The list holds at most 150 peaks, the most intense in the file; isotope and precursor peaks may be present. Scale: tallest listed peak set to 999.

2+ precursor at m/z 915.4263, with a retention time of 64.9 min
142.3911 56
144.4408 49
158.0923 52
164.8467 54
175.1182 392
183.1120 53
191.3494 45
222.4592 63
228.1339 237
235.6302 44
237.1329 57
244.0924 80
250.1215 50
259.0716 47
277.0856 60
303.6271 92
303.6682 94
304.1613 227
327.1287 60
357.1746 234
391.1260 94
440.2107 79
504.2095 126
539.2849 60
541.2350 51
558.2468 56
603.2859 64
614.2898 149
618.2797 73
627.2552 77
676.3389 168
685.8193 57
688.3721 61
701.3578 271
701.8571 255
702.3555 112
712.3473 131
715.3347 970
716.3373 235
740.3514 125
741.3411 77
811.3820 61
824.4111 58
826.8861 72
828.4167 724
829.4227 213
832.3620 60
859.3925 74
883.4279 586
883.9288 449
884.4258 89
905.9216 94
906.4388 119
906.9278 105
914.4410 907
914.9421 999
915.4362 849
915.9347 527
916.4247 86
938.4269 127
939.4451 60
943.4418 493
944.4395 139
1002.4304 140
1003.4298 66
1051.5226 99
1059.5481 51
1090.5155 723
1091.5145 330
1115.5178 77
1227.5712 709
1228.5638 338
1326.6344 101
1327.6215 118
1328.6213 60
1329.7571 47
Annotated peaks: y_1 (175.1182), y_2 (304.1613), y_5 (618.2797), y_6 (715.3347), y_7 (828.4167), y_8 (943.4418), y_9 (1090.5155), y_10 (1227.5712), y_10++ (614.2898), y_11 (1326.6344), b_2 (228.1339), b_3 (357.1746), b_4 (504.2095), b_5 (603.2859), b_8 (1002.4304), b_9 (1115.5178), y_1-NH3 (158.0923), y_7-NH3 (811.3820), b_4-CH4SO (440.2107), b_6-CH4SO (676.3389), b_8-CH4SO (938.4269), b_9-CH4SO (1051.5226), parent-CH4SO++ (883.4279), int. VH (237.1329), int. NE (244.0924), int. EM(ox)-H2O (259.0716), int. EM(ox) (277.0856), int. NEM(ox) (391.1260), y_6 iso1 (716.3373), y_7 iso1 (829.4227), parent-CH4SO++ iso1 (883.9288), parent-CH4SO++ iso2 (884.4258), y_8 iso1 (944.4395), b_8 iso1 (1003.4298), y_9 iso1 (1091.5145), y_10 iso1 (1228.5638)
Candidates:
1. INEM(ox)VHFDLPGQEER: 0.99
Elemental formula: C78H120N22O27S | Error: -1.8 ppm | Matched intensity: 58% | Protein match: ATPase family AAA domain-containing protein 3A (ATAD3A, Q9NVI7) | Residues: 467-481

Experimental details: The study covers Caenorhabditis elegans and Homo sapiens. Worm lysates were used for GFP-Trap or UV-crosslinked biotinylated-probe mRNA pull-down. Bound proteins were digested on-bead with the iST kit (trypsin) and measured label-free on a Q Exactive HF. Proteins were digested with trypsin. Setup: Q Exactive HF, HCD.